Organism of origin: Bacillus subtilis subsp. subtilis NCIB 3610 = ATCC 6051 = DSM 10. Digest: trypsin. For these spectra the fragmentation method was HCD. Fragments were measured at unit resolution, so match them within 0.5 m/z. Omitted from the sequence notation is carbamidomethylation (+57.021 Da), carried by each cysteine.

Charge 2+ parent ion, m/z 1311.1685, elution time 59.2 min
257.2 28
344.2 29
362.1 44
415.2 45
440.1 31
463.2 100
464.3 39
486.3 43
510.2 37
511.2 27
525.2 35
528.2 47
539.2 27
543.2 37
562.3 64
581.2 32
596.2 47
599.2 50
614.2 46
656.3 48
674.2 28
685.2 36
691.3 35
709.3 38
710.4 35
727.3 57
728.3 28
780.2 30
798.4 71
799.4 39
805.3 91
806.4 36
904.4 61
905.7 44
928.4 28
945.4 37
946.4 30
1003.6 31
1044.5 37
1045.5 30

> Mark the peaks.
344.2 [y3-H2O]; 362.1 [y3]; 463.2 [y4]; 464.3 [y4 iso1]; 510.2 [b6-H2O]; 528.2 [b6]; 562.3 [y5]; 599.2 [b7]; 656.3 [b8]; 674.2 [y6-NH3]; 691.3 [y6]; 709.3 [b9-H2O]; 727.3 [b9]; 728.3 [b9 iso1]; 798.4 [b10]; 799.4 [b10 iso1]; 805.3 [y7]; 806.4 [y7 iso1]; 904.4 [y8]; 928.4 [b11-NH3]; 945.4 [b11]; 1003.6 [y9]; 1044.5 [b12]; 1045.5 [b12 iso1]

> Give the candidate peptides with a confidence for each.
IASAGQAGAAFVSFPQDVVNEVTNTK
ID confidence: 99%

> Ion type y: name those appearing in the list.
y3, y4, y5, y6, y7, y8 and y9.

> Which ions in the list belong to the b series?
b6, b7, b8, b9, b10, b11 and b12.

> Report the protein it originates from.
Acetolactate synthase (alsS, Q04789), residues 157 to 182.

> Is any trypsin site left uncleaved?
No, none.